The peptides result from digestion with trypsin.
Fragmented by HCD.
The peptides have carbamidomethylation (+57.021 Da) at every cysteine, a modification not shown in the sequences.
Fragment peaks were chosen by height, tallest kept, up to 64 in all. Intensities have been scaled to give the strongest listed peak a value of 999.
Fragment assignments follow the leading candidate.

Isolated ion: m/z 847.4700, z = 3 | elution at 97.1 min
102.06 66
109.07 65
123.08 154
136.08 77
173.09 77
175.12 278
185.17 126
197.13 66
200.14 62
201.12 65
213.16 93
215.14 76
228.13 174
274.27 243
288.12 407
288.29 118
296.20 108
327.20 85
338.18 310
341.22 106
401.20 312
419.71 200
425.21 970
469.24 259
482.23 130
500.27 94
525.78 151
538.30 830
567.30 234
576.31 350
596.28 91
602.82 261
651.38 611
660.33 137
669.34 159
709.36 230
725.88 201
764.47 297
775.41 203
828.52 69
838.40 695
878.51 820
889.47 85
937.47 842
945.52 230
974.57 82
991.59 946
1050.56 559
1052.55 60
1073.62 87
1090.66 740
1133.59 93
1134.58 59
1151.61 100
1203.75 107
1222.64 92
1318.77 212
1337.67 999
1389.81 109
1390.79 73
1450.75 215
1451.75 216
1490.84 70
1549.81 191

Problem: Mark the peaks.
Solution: 102.06 [immonium E]; 136.08 [immonium Y]; 173.09 [int. TA]; 175.12 [y(1)]; 185.17 [int. VL-CO]; 197.13 [int. LT-H2O]; 200.14 [int. NI-CO]; 201.12 [int. LS]; 213.16 [int. VL]; 215.14 [int. LT]; 228.13 [int. NI]; 288.12 [int. TAD]; 327.20 [int. VIN]; 338.18 [y(2)]; 341.22 [int. INL]; 401.20 [int. LTAD]; 419.71 [b(7)^2]; 425.21 [y(3)]; 469.24 [b(8)^2]; 482.23 [b(4)]; 525.78 [b(9)^2]; 538.30 [y(4)]; 567.30 [b(10)-H2O^2]; 576.31 [b(10)^2]; 596.28 [b(5)]; 602.82 [b(11)-H2O^2]; 651.38 [y(5)]; 660.33 [b(12)-H2O^2]; 669.34 [b(12)^2]; 709.36 [b(6)]; 725.88 [b(13)^2]; 764.47 [y(6)]; 775.41 [b(14)^2]; 838.40 [b(7)]; 878.51 [y(7)]; 937.47 [b(8)]; 945.52 [b(17)^2]; 974.57 [y(8)-NH3]; 991.59 [y(8)]; 1050.56 [b(9)]; 1090.66 [y(9)]; 1133.59 [b(10)-H2O]; 1134.58 [b(10)-NH3]; 1151.61 [b(10)]; 1203.75 [y(10)]; 1222.64 [b(11)]; 1318.77 [y(11)]; 1337.67 [b(12)]; 1389.81 [y(12)]; 1450.75 [b(13)]; 1451.75 [b(13) isotope]; 1549.81 [b(14)]

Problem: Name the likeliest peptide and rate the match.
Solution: {"(-17.03)-QRVDNIEVLTADIVINLLLSYR": 0.90}